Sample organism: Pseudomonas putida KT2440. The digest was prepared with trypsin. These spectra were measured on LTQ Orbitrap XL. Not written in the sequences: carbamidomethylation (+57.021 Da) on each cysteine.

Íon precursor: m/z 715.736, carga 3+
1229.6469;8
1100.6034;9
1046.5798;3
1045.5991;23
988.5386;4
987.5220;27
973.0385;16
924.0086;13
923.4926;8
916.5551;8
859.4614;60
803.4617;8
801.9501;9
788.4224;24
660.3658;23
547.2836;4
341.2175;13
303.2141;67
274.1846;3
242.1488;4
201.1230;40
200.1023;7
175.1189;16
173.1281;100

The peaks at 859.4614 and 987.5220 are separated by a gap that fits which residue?
The gap amounts to 128.0606; the matching residue is glutamine (Q) at residue mass 128.0586.

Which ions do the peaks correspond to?
175.1189  y1
303.2141  y2
547.2836  y4
660.3658  y5
788.4224  y6
859.4614  y7
987.5220  y8
1100.6034  y9
1229.6469  y10
801.9501  y13^2
973.0385  y16^2
201.1230  b2
803.4617  b7
916.5551  b8
1045.5991  b9
173.1281  a2
200.1023  internal QA
242.1488  internal LQ

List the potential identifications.
SIVDKFLIELQAQLEDKR [near certain]

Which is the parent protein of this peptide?
ATP-dependent serine protease (clpA, Q88FS5), residues 664 to 681.

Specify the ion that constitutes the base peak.
m/z 173.1281, ion a2, the first 2 residues (SI), charge 1+, minus CO.